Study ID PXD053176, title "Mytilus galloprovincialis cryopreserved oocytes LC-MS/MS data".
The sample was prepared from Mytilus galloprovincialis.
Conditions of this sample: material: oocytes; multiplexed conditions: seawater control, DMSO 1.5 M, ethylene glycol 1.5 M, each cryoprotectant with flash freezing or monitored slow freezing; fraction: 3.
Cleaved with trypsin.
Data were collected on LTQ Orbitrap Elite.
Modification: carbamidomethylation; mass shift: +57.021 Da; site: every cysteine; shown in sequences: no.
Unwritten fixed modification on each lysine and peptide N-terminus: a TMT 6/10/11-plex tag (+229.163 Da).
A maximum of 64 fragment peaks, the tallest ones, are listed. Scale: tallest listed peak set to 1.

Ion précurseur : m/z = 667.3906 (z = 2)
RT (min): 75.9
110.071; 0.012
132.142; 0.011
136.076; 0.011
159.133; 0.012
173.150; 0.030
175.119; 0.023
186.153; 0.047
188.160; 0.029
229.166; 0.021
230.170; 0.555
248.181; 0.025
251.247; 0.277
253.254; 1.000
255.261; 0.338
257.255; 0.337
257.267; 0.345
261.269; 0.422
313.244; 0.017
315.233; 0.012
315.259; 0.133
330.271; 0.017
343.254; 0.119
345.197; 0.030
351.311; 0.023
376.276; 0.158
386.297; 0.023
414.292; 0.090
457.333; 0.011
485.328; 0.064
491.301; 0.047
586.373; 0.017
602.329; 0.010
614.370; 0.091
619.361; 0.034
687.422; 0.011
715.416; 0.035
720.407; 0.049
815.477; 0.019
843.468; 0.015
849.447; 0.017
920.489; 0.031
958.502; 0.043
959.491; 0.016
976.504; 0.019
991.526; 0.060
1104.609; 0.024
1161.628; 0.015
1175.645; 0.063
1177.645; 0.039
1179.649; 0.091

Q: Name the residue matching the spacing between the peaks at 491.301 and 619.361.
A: For a gap of 128.060, the match is glutamine (Q), with residue mass 128.059.

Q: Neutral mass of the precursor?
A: That works out to 1332.767 Da: (m/z − 1.00728) × 2.

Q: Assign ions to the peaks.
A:
376.276,y1 +K
491.301,y2 +D
619.361,y3 +Q
720.407,y4 +T
849.447,y5 +E
920.489,y6 +A
991.526,y7 +A
343.254,b1 +L
414.292,b2 +A
485.328,b3 +A
614.370,b4 +E
715.416,b5 +T
843.468,b6 +Q
958.502,b7 +D
602.329,y3-NH3
315.259,a1
386.297,a2
457.333,a3
586.373,a4
687.422,a5
815.477,a6
230.170,tag ion

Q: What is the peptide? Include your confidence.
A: {"LAAETQDK": "99%"}

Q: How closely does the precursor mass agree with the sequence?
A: Referenced to the computed m/z of 667.3900, the error is +0.9 ppm.